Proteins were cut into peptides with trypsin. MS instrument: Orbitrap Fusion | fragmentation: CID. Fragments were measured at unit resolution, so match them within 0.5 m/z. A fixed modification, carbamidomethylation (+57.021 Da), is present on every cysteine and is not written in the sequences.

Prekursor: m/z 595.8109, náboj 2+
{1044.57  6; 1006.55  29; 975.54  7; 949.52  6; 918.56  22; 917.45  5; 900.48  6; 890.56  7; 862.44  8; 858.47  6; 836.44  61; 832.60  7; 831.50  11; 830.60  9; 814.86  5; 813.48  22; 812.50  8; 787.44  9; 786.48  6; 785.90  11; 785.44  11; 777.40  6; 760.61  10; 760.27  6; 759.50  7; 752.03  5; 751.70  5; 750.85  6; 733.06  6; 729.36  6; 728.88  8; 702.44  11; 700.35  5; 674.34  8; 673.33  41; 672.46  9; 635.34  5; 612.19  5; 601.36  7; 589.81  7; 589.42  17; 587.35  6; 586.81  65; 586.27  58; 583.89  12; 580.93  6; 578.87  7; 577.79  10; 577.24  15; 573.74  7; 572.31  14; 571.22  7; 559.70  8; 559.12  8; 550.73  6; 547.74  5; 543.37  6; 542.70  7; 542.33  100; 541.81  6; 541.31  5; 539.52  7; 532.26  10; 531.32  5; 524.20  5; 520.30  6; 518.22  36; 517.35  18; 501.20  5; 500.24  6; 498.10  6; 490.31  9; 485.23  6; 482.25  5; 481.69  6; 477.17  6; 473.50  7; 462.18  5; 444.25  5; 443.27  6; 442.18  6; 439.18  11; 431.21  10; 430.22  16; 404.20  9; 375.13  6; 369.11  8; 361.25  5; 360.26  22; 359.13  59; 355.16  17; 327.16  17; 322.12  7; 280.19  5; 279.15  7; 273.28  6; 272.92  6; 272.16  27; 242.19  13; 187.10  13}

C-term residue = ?
Arginine, symbol R.

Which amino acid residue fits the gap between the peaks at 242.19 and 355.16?
Gap: 112.97 | Match: leucine or isoleucine (L/I) | Residue mass: 113.08

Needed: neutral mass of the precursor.
Neutral mass = 2 × (m/z − 1.00728) = 1189.607 Da.

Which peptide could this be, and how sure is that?
LAGLYTSYFR (confident)

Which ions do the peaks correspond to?
| m/z | ion |
|---|---|
| 586.81 | prec-H2O²⁺ |
| 836.44 | y(6) |
| 673.33 | y(5) |
| 518.22 | b(5) |
| 1006.55 | y(8) |
| 355.16 | b(4) |
| 572.31 | y(4) |
| 242.19 | b(3) |
| 490.31 | a(5) |
| 674.34 | y(5) M+1 |
| 322.12 | y(2) |
| 601.36 | b(6)-H2O |
| 500.24 | b(5)-H2O |
| 485.23 | y(3) |
| 949.52 | y(7) |

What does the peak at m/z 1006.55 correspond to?
The annotation at m/z 1006.55 is y(8), which stands for the last 8 residues (GLYTSYFR), charge 1+.

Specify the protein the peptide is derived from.
HEAT repeat-containing protein 1 (AB1Y20_011697, A0AB34IH33), residues 2045 to 2054.

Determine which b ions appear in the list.
b3, b4 and b5.